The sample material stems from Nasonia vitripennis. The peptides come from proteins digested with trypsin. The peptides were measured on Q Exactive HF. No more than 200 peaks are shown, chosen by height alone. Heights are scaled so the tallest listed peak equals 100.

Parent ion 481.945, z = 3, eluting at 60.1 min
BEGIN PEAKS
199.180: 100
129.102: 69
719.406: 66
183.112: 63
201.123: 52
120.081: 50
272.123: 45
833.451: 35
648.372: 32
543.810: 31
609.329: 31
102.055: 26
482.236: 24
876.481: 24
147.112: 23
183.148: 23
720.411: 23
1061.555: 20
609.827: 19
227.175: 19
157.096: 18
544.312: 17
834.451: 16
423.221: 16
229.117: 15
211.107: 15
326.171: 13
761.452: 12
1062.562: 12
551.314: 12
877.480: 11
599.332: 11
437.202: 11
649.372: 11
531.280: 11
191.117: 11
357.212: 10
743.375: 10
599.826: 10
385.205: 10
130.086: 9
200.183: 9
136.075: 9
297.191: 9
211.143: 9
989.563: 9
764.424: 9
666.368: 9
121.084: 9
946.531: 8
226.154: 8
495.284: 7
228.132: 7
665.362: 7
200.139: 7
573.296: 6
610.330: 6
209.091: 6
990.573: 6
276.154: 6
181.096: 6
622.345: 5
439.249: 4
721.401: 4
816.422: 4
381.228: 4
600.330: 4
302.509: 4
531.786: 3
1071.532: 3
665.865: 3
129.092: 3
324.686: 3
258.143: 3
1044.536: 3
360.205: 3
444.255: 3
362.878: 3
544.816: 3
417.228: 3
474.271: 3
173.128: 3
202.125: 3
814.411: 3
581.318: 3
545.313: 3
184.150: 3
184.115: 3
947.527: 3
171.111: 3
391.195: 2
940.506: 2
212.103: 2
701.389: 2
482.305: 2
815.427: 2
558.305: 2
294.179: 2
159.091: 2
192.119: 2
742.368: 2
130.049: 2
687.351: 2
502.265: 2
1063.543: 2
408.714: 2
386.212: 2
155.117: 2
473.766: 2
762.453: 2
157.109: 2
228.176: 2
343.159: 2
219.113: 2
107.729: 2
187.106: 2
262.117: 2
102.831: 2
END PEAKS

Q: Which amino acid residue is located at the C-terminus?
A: Lysine, i.e. K.

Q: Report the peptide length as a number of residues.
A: Residues: 13.

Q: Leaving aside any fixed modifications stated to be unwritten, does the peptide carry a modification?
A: No, none.

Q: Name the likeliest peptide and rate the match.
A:
1. IIGVDINPAKFEK (0.99)

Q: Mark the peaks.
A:
- 199.180: a2
- 129.102: y1-H2O
- 719.406: y6
- 201.123: int(DI-CO)
- 120.081: imm(F)
- 272.123: int(GVD)
- 833.451: y7
- 609.329: y11(2+)
- 102.055: imm(E)
- 876.481: b9-NH3
- 147.112: y1
- 720.411: y6 13C
- 1061.555: y9
- 609.827: y11(2+) 13C
- 227.175: b2
- 157.096: int(GV)
- 834.451: y7 13C
- 423.221: y3
- 229.117: int(DI)
- 1062.562: y9 13C
- 551.314: y4
- 877.480: b9-NH3 13C
- 531.280: y9(2+)
- 385.205: int(IGVD)
- 130.086: y1-NH3
- 200.183: a2 13C
- 297.191: int(PAK)
- 121.084: imm(F) 13C
- 946.531: y8
- 228.132: int(IN)
- 200.139: int(AK)
- 573.296: int(PAKFE)
- 610.330: y11(2+) 13C2
- 276.154: y2
- 622.345: y5
- 816.422: y7-NH3
- 531.786: y9(2+) 13C
- 258.143: y2-H2O
- 1044.536: y9-NH3
- 360.205: y6(2+)
- 444.255: int(PAKF)
- 417.228: y7(2+)
- 202.125: int(DI-CO) 13C
- 947.527: y8 13C
- 171.111: int(IG)
- 212.103: int(NP)
- 701.389: y6-H2O
- 815.427: y7-H2O
- 408.714: y7-NH3(2+)
- 386.212: int(IGVD) 13C
- 473.766: y8(2+)
- 228.176: b2 13C
- 343.159: int(DIN)

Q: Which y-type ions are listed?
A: y1, y2, y3, y4, y5, y6, y7, y8, y9 and y11.